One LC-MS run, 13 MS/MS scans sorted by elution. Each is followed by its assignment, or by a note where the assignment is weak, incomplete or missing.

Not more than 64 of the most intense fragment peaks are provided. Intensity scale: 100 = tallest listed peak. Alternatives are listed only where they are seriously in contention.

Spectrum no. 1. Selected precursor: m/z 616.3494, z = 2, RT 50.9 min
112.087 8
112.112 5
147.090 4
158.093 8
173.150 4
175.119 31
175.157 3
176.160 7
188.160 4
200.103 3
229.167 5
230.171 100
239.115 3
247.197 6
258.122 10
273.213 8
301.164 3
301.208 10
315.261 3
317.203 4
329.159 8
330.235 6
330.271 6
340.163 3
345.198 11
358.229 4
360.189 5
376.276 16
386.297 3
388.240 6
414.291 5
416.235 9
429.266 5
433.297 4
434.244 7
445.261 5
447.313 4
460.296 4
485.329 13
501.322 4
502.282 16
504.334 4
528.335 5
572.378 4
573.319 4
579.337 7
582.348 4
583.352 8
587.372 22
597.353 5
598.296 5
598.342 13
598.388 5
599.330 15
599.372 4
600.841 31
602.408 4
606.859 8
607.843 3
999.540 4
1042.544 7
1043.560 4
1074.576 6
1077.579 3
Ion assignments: nothing assigned
Suggested sequence: none found
Observed mass: 1230.684 Da

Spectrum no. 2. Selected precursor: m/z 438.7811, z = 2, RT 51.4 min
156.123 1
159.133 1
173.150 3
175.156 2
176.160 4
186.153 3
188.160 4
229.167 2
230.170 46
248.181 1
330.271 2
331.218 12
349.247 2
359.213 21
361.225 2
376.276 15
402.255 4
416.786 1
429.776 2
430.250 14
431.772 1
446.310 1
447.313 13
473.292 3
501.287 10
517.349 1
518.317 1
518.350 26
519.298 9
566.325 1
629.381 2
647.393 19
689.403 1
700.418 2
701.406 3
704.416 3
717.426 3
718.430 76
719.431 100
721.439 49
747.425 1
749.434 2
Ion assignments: nothing assigned
Suggested sequence: none found
Observed mass: 875.548 Da

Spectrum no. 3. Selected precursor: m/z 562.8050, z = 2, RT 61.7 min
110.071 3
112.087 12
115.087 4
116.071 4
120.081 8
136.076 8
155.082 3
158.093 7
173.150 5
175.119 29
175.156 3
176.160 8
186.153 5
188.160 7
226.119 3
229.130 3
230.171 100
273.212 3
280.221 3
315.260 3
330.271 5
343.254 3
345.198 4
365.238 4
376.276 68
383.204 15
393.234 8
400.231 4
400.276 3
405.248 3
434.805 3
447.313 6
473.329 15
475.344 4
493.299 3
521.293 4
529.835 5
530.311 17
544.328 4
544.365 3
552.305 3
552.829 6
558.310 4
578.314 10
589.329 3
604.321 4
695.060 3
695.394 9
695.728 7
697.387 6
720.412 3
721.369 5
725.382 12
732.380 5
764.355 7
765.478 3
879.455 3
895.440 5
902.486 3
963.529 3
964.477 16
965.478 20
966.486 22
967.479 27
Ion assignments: Imm-R-NH3 112.087; Imm-F 120.081; Imm-Y 136.076; y1-NH3 158.093; y1 175.119; int. PGA 226.119; y2-NH3 229.130; whole tag 230.171; a1 365.238; y4-NH3 383.204; b1 393.234; y4 400.231; a2 493.299; b2 521.293; b3 578.314; y6 604.321; a4 697.387; b4 725.382; y7 732.380; b6 879.455
Suggested sequence: (tmt)-YQGFPGAR
How sure: fairly high, 95%
Modified residues: a TMT 6/10/11-plex tag on the N-terminus
Mass error: -2.0 ppm
Observed mass: 1123.595 Da

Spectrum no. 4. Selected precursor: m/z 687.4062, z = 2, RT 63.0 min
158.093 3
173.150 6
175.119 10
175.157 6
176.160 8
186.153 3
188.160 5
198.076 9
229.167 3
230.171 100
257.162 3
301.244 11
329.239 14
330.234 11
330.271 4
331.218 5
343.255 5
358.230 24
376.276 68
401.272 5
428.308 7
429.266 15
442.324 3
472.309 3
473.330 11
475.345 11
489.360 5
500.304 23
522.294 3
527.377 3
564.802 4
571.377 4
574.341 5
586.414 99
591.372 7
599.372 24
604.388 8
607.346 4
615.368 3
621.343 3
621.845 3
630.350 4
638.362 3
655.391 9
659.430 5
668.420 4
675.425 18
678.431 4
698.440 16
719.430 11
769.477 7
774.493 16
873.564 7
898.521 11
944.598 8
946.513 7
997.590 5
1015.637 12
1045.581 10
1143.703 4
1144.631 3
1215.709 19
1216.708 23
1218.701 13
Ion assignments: y1-NH3 158.093; y1 175.119; whole tag 230.171; y2-NH3 257.162; a1 301.244; b1 329.239; b2 428.308; b3 591.372; y6-NH3 638.362; y6 655.391; b4 719.430; b6-NH3 898.521; y8 946.513; y9 1045.581
Suggested sequence: (tmt)-VVYQPVGQVR
How sure: fairly high, 85%
Alternatives: something else [very low, 15%]
Modified residues: a TMT 6/10/11-plex tag on the N-terminus
Mass error: -3.7 ppm
Observed mass: 1372.798 Da
Probably co-isolated: (tmt)-QAAVVAEVK(tmt)/2 at m/z 686.93, with y1 376.276; b2 429.266; y2 475.345; b3 500.304; b4 599.372; y3 604.388; y4 675.425; b5 698.440; b6 769.477; y5 774.493; y6 873.564; y7 944.598; b8 997.590; y8 1015.637

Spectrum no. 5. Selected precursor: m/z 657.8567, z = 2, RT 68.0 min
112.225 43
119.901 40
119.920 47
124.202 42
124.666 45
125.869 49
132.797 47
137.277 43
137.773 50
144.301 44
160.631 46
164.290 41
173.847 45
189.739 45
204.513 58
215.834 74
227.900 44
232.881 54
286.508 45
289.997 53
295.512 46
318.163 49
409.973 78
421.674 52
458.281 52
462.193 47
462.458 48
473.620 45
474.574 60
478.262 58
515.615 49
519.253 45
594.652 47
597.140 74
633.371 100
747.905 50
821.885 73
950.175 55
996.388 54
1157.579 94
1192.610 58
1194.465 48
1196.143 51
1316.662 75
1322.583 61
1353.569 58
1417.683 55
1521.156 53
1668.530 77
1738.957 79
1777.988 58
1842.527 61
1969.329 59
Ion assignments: nothing assigned
Suggested sequence: no confident match
Observed mass: 1313.699 Da

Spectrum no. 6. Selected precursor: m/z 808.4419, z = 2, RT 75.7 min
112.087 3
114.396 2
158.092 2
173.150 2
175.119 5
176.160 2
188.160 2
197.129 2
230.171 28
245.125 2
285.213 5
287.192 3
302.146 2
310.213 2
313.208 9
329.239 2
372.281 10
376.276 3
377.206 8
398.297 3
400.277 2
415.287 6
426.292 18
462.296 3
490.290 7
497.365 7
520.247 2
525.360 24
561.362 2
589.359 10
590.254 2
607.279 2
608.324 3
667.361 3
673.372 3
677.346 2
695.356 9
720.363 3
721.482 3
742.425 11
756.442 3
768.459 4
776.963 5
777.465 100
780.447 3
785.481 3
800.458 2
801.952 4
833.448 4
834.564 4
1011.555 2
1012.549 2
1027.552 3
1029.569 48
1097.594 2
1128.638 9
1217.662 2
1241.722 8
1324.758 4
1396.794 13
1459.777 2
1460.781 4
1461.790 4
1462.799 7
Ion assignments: nothing assigned
Suggested sequence: none found
Observed mass: 1614.869 Da

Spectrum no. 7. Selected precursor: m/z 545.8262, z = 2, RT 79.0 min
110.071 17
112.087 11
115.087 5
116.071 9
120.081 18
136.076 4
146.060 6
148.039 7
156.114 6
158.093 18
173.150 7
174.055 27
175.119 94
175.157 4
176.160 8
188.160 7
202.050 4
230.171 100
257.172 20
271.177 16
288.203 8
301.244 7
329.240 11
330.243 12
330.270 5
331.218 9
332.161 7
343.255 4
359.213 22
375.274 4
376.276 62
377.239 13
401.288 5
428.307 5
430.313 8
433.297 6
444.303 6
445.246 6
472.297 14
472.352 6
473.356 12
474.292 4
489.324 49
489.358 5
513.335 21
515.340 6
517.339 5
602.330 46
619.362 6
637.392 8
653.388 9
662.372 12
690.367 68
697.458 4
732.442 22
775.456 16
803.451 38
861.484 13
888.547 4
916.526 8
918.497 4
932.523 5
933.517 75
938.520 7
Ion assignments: Imm-R-NH3 112.087; Imm-F 120.081; y1-NH3 158.093; y1 175.119; whole tag 230.171; y2-NH3 271.177; y2 288.203; b1 377.239; b3 619.362; a5 775.456; b5 803.451
Suggested sequence: (tmt)-FLESPLR
How sure: medium, 80%
Alternatives: something else [very low, 20%]
Observed mass: 1089.638 Da

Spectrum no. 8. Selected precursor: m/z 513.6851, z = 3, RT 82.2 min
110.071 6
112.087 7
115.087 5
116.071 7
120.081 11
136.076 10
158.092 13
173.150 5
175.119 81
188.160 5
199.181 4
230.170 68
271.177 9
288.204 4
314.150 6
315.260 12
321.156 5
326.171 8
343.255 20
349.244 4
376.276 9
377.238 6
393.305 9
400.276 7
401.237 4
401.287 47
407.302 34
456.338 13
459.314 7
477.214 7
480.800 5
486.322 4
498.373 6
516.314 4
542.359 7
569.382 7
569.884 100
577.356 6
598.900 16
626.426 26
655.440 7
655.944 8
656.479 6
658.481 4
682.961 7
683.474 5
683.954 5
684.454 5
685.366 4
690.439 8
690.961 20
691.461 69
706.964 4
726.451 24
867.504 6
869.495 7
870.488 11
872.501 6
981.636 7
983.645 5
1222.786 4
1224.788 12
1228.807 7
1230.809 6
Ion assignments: Imm-R-NH3 112.087; y1-NH3 158.092; y1 175.119; whole tag 230.170; y2-NH3 271.177; y2 288.204; a1 315.260; int. PID 326.171; b1 343.255; y3 401.287; b3^2 407.302; b2 456.338; y4 516.314; y7^2 542.359; b6^2 569.884; y8^2 598.900; b7^2 626.426; y6 726.451
Suggested sequence: (tmt)-LLK(tmt)PIDLLR
How sure: fairly high, 95%
Modified residues: a TMT 6/10/11-plex tag on the N-terminus and a TMT 6/10/11-plex tag on K3
Mass error: +0.6 ppm
Observed mass: 1538.033 Da

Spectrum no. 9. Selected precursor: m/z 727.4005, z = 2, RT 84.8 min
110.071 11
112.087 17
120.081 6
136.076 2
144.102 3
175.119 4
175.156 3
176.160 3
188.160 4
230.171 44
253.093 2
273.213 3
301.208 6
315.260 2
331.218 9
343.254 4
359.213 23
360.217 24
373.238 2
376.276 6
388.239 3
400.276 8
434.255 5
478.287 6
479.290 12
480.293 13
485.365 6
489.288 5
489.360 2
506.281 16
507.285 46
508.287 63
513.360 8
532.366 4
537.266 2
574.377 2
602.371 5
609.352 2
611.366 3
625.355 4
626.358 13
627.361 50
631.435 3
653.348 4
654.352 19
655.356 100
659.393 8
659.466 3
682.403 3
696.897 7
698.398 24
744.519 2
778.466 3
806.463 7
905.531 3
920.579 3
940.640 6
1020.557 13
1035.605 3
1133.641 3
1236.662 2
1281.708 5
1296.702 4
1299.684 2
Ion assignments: nothing assigned
Suggested sequence: not identified
Observed mass: 1452.786 Da

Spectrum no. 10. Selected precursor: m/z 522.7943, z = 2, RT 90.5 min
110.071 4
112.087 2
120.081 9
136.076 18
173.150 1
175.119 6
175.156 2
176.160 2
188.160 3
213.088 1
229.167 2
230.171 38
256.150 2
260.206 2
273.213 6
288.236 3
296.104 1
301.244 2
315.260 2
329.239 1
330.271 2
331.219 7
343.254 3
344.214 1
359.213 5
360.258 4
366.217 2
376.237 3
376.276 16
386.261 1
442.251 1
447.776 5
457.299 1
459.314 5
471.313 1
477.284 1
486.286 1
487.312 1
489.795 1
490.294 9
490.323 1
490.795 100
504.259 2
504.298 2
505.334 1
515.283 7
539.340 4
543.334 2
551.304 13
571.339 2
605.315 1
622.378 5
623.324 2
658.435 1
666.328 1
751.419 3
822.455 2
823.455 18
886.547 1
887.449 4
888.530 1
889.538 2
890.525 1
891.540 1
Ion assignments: nothing assigned
Suggested sequence: none found
Observed mass: 1043.574 Da

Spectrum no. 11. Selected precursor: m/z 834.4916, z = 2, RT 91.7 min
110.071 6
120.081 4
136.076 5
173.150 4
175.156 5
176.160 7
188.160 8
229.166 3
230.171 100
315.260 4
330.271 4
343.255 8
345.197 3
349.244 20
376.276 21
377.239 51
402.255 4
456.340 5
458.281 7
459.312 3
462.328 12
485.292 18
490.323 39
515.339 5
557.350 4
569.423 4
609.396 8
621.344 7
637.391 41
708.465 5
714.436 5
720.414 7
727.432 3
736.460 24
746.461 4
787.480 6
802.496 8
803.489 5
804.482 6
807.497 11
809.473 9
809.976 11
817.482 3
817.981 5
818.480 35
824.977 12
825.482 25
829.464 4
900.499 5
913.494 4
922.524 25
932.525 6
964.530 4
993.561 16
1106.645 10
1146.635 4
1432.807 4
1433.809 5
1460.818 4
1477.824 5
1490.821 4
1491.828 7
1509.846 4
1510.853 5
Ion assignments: nothing assigned
Suggested sequence: no peptide assigned
Observed mass: 1666.969 Da

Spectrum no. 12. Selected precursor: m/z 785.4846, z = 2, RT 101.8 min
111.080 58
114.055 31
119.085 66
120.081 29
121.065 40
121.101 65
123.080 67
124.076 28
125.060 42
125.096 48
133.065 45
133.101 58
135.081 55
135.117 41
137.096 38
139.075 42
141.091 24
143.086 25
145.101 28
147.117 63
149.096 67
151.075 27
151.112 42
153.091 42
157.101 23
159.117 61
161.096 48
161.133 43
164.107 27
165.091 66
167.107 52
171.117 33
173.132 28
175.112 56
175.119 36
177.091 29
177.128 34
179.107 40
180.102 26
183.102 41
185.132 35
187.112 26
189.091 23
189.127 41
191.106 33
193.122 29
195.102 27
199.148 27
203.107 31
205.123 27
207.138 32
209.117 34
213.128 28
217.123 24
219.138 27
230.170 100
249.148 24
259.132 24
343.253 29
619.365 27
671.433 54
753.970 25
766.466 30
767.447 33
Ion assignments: nothing assigned
Suggested sequence: none found
Observed mass: 1568.955 Da

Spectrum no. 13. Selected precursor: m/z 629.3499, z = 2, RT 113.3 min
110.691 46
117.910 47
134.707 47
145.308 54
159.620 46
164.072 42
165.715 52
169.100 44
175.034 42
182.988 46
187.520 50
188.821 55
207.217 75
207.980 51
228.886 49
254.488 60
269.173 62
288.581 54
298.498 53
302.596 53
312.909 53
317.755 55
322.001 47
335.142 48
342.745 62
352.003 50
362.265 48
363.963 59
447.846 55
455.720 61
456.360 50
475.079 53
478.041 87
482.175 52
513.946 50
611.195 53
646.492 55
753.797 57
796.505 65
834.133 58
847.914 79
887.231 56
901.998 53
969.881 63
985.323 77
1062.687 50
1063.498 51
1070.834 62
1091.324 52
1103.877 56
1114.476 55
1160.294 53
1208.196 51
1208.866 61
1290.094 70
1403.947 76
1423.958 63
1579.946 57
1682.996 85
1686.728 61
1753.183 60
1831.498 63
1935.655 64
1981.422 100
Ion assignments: nothing assigned
Suggested sequence: no reliable match
Observed mass: 1256.685 Da

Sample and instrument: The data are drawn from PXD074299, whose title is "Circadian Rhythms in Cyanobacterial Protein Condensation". The sample was obtained from Synechococcus elongatus PCC 7942 = FACHB-805. Sample conditions: strain: PCC 7942; time: dusk; extract: insoluble pellet fraction. Peptides were produced with trypsin as the protease. Fragment spectra were generated by HCD and measured on Orbitrap Fusion Lumos.